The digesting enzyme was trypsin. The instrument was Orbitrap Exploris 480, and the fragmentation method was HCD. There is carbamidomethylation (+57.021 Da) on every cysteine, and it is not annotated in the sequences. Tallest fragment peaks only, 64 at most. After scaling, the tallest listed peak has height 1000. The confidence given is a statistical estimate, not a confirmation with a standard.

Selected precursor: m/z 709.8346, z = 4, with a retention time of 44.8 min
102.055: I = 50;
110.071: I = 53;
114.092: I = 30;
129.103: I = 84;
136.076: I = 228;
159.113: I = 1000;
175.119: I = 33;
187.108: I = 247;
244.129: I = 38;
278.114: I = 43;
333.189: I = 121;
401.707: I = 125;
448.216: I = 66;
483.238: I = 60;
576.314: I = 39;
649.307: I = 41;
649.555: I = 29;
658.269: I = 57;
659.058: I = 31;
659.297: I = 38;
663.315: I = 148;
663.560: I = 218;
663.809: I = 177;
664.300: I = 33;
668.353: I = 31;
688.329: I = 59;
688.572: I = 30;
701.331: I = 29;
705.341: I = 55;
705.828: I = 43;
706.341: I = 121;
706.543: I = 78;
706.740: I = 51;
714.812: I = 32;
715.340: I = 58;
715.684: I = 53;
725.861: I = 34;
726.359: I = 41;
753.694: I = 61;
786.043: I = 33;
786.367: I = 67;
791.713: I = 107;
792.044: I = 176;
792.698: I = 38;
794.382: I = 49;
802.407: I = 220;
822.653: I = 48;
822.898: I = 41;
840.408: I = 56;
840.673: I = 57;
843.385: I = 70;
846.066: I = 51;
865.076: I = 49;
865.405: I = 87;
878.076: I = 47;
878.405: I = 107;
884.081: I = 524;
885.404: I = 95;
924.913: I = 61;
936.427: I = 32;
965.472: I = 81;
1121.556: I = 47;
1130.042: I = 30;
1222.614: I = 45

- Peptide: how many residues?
  The peptide has 26 residues.

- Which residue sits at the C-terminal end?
  Arginine [R].

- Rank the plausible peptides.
  SVGGYNDDANKQHDITGVYPEKDTGR, probability 0.99

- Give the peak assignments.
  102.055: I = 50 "immonium E";
110.071: I = 53 "immonium H";
114.092: I = 30 "none";
129.103: I = 84 "none";
136.076: I = 228 "immonium Y";
159.113: I = 1000 "a2";
175.119: I = 33 "y1";
187.108: I = 247 "b2";
244.129: I = 38 "b3";
278.114: I = 43 "internal YN";
333.189: I = 121 "y3";
401.707: I = 125 "y7 2+";
448.216: I = 66 "y4";
483.238: I = 60 "y8 2+";
576.314: I = 39 "y5";
649.307: I = 41 "none";
649.555: I = 29 "none";
658.269: I = 57 "none";
659.058: I = 31 "none";
659.297: I = 38 "none";
663.315: I = 148 "none";
663.560: I = 218 "none";
663.809: I = 177 "none";
664.300: I = 33 "none";
668.353: I = 31 "y12 2+";
688.329: I = 59 "y6-NH3";
688.572: I = 30 "none";
701.331: I = 29 "none";
705.341: I = 55 "y6";
705.828: I = 43 "none";
706.341: I = 121 "none";
706.543: I = 78 "none";
706.740: I = 51 "none";
714.812: I = 32 "none";
715.340: I = 58 "y19 3+";
715.684: I = 53 "none";
725.861: I = 34 "y13 2+";
726.359: I = 41 "y13 2+ M+1";
753.694: I = 61 "y20 3+";
786.043: I = 33 "none";
786.367: I = 67 "none";
791.713: I = 107 "y21 3+";
792.044: I = 176 "y21 3+ M+1";
792.698: I = 38 "none";
794.382: I = 49 "y14 2+";
802.407: I = 220 "y7";
822.653: I = 48 "none";
822.898: I = 41 "none";
840.408: I = 56 "none";
840.673: I = 57 "none";
843.385: I = 70 "none";
846.066: I = 51 "y22 3+";
865.076: I = 49 "y23 3+";
865.405: I = 87 "y23 3+ M+1";
878.076: I = 47 "none";
878.405: I = 107 "none";
884.081: I = 524 "y24 3+";
885.404: I = 95 "none";
924.913: I = 61 "none";
936.427: I = 32 "b18 2+";
965.472: I = 81 "y8";
1121.556: I = 47 "y10";
1130.042: I = 30 "y20 2+";
1222.614: I = 45 "y11"

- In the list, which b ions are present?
  b2, b3 and b18.